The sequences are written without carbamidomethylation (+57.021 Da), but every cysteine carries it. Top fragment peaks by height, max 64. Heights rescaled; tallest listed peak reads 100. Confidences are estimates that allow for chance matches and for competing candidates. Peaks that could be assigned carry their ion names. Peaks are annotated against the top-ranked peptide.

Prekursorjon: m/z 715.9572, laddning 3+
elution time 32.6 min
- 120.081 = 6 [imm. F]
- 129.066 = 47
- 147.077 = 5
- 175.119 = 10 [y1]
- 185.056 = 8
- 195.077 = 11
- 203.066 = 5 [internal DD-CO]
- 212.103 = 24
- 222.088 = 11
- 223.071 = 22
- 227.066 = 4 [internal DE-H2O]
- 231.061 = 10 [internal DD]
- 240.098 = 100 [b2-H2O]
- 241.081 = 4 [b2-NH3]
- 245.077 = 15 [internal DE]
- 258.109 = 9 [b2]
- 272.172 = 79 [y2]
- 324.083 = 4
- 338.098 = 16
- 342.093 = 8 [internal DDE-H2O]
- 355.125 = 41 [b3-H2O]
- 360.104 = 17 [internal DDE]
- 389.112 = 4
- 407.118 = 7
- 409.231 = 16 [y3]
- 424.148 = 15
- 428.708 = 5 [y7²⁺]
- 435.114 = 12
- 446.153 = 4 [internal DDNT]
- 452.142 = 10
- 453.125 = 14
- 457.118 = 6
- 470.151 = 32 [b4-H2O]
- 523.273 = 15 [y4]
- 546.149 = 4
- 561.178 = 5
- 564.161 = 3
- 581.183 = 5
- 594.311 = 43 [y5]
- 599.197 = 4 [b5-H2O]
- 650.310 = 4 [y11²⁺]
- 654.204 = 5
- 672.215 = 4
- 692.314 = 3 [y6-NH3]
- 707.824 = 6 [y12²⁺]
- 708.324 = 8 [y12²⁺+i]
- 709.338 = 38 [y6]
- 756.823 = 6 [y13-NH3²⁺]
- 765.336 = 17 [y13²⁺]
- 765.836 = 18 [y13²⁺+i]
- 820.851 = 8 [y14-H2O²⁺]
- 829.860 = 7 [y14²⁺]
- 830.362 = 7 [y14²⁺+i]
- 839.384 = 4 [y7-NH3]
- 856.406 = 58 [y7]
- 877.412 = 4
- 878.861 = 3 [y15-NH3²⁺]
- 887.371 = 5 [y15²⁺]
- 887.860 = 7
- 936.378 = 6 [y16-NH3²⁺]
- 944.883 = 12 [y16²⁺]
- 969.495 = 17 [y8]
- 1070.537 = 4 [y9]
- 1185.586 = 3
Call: EQDDEDDDNTLFDANHPR
Match confidence: almost certain
Modified residues: none | Chemical formula: C86H124N26O39 | Explained intensity: 72% | Bond coverage: 15 of 17 | Source protein: Membrane protein FAM174A (FAM174A, Q8TBP5) | Location: 172-189 | Observed mass: 2144.850 Da | Order not fixed by the main ion series: E1-Q2, D8-N9

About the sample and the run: The sample derives from Homo sapiens. Fragmentation used: HCD.